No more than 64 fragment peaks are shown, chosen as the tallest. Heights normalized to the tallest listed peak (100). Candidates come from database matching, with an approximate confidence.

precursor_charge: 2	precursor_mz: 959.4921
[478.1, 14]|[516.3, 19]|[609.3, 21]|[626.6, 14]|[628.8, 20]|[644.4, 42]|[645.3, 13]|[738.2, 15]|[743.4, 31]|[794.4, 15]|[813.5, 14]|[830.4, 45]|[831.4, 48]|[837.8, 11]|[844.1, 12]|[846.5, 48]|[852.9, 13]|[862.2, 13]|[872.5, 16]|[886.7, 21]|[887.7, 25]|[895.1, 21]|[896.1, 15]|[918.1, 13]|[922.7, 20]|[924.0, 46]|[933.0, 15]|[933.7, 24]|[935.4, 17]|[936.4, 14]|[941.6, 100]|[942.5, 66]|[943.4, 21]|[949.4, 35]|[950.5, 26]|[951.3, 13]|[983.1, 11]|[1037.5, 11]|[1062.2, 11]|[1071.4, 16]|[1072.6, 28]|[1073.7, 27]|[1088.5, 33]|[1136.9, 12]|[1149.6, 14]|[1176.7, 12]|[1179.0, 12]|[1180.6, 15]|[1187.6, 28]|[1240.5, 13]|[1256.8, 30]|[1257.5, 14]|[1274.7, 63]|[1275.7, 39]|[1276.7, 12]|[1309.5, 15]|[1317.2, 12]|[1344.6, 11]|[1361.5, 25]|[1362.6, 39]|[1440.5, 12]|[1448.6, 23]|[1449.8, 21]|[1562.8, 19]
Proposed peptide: LIENSSSDIESVQQQLK
How sure: confident
Modifications: none | Molecular formula: C80H136N22O32 | Matched intensity: 34% | Backbone bonds with an ion: 9 of 16 | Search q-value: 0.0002 | Protein: Uncharacterized protein (KP509_25G000400, A0A8T2RPB3) | Organism: Ceratopteris richardii | Order not fixed by the main ion series: L1-E3, I9-E10, V12-Q13, Q14-K17
Interpreted peaks:
ion	m/z
y4	516.3
y5 or b6	644.4
y6	743.4
y7-NH3	813.5
y7	830.4
b8 or y15^2	846.5
b10-NH3	1071.4
y9	1072.6
b10	1088.5
y10	1187.6
y11	1274.7
y11 iso1	1275.7
y12-NH3	1344.6
y12	1361.5
y13	1448.6
y13 iso1	1449.8
y14	1562.8

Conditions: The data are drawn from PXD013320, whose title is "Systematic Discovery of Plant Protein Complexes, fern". This sample is of Ceratopteris richardii origin. Experimental condition: run type: fraction series; material: frond extract; extract: native extract, size exclusion chromatography. The peptides come from proteins digested with trypsin. Mass spectrometer: Orbitrap Fusion. Fragment tolerance: 0.5 m/z.